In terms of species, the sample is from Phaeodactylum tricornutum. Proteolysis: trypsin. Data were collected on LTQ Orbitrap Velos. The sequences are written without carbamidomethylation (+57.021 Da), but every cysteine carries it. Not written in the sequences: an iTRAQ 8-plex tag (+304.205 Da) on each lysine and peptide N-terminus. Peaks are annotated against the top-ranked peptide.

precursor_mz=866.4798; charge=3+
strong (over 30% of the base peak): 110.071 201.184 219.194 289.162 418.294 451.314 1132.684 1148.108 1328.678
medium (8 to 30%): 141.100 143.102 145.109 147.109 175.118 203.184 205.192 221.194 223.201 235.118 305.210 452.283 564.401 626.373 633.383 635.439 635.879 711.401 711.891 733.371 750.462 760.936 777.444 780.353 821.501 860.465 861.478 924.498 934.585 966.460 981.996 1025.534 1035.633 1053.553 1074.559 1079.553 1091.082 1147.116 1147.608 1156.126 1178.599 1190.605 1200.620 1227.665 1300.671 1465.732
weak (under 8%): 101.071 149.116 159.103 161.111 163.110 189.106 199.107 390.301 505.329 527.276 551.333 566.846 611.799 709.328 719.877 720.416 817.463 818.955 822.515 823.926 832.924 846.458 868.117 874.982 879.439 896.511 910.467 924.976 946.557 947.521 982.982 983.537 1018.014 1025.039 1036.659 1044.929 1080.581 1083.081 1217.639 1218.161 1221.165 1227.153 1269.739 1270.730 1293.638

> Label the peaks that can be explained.
451.314 [y1], 564.401 [y2], 635.439 [y3], 750.462 [y4], 821.501 [y5], 934.585 [y6], 1035.633 [y7], 1132.684 [y8], 566.846 [y8++], 1269.739 [y9], 418.294 [b1], 505.329 [b2], 633.383 [b3], 720.416 [b4], 777.444 [b5], 924.498 [b6], 1053.553 [b7], 1200.620 [b8], 1328.678 [b9], 1465.732 [b10], 733.371 [b10++], 981.996 [b15++], 626.373 [y9-H2O++], 390.301 [a1], 896.511 [a6], 860.465 [prec-H2O+++], 199.107 [internal PT], 235.118 [internal HP], 101.071 [immonium Q], 110.071 [immonium H], 305.210 [whole tag]

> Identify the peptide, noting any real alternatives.
LSQSGFEFQHPTIADALK (near certain)

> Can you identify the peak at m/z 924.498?
The ion observed at m/z 924.498 is b6. It represents the first 6 residues (LSQSGF), charge 1+.

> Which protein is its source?
DUF1731 domain-containing protein (PTTT1_LOCUS2606, A0A8J9TD36), residues 234 to 251.